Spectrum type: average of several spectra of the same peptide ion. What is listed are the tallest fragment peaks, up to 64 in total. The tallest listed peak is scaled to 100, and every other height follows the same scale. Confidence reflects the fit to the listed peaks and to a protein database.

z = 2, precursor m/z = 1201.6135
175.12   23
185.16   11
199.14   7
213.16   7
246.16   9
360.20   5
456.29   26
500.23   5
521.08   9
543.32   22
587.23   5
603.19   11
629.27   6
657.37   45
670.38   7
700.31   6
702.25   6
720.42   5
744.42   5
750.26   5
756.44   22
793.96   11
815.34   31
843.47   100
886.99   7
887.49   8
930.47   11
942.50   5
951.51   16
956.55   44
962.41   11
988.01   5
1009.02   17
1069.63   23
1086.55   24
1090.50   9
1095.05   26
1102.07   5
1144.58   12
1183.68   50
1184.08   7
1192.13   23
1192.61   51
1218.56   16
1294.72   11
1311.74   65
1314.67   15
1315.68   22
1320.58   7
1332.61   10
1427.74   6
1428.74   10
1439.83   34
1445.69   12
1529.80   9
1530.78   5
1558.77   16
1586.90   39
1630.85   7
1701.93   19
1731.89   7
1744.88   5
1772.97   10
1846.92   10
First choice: IVGDDEADFKQN(deam)LISVNSPIAR (confidence 98%)
Elemental formula: C104H168N28O37
Monoisotopic mass: 2401.2125 Da
Explained intensity: 44%
Bonds covered: 17 of 21
From protein: Transcription elongation factor GreA (greA, P0A6W5)
Protein positions: 107-128
Marked peaks: y8 = 843.47 | p-H2O 2+ = 1192.61 | y6 = 657.37 | y9 = 956.55 | b8 = 815.34 | y4 = 456.29 | y10 = 1069.63 | y1 = 175.12 | y5 = 543.32 | y7 = 756.44 | b11 = 1218.56 | b9 = 962.41 | a2 = 185.16 | y12-H2O = 1294.72 | y2 = 246.16 | b10 = 1090.50 | b2 = 213.16 | b7 = 700.31 | b6 = 629.27 | b5 = 500.23

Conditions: Sample from Escherichia coli. Spectra were acquired by HCD fragmentation.